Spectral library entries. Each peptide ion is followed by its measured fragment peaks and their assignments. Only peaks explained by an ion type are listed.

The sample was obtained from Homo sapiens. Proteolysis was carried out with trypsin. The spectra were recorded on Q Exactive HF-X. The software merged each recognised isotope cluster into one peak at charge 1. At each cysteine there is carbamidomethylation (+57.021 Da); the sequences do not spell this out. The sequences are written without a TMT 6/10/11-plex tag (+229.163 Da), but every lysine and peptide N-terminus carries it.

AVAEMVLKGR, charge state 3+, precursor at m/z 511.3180
102.055   120 (imm(E))
104.053   121 (imm(M))
112.087   72 (imm(R-NH3))
158.093   85 (y1-NH3)
175.120   250 (y1)
230.171   771 (intact tag)
232.141   134 (y2)
273.213   77 (a1)
301.208   162 (b1)
400.277   150 (b2)
471.313   155 (b3)
572.370   88 (y3-NH3)
600.358   351 (b4)
685.458   79 (y4-NH3)
731.399   194 (b5)
830.467   71 (b6)
932.595   192 (y6)
1132.675   146 (y8)
1231.744   111 (y9)
1531.944   1000 (prec)
ID confidence: very strong, 99%

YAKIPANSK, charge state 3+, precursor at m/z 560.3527
136.076   70 (imm(Y))
230.171   1000 (intact tag)
376.277   253 (y1)
411.269   60 (b3^2)
463.309   86 (y2)
467.810   46 (b4^2)
468.312   48 (b4^2+i)
745.443   224 (y5)
793.536   52 (a3)
ID confidence: very strong, 99%